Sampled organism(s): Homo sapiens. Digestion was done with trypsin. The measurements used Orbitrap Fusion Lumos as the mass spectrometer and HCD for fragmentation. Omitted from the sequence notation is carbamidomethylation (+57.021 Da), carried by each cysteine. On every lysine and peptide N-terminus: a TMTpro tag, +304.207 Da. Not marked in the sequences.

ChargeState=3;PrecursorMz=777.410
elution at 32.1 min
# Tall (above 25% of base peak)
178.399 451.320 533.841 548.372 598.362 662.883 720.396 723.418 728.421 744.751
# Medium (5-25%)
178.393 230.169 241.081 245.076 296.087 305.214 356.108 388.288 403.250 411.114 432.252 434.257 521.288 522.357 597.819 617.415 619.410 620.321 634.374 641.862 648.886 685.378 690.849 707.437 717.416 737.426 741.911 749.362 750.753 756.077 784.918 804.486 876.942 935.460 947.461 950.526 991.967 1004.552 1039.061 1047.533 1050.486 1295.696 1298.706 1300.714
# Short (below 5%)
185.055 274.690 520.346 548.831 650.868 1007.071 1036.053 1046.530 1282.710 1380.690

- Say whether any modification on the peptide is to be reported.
  Yes. Reportable: phosphorylation on S4 and oxidation on M12.

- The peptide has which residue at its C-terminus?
  Lysine [K].

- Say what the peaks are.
  * 274.690 = y2(2+)
* 305.214 = whole tag
* 432.252 = y5(2+)
* 451.320 = y1
* 548.372 = y2
* 548.831 = b7-H3PO4(2+)
* 597.819 = b7(2+)
* 617.415 = b2
* 619.410 = y3
* 641.862 = b9-H3PO4(2+)
* 685.378 = b10-H3PO4(2+)
* 690.849 = b9(2+)
* 744.751 = parent-H3PO4(3+)
* 756.077 = parent-CH4SO(3+)
* 935.460 = y14(2+)
* 950.526 = y6
* 1282.710 = b9-H3PO4
* 1380.690 = b9

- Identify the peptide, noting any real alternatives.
  RRPS[Phospho]ALEADSPM[Oxidation]APK, probability 99%

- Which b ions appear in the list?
  b2, b7 and b9.

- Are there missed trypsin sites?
  1; cleavage was missed after R1.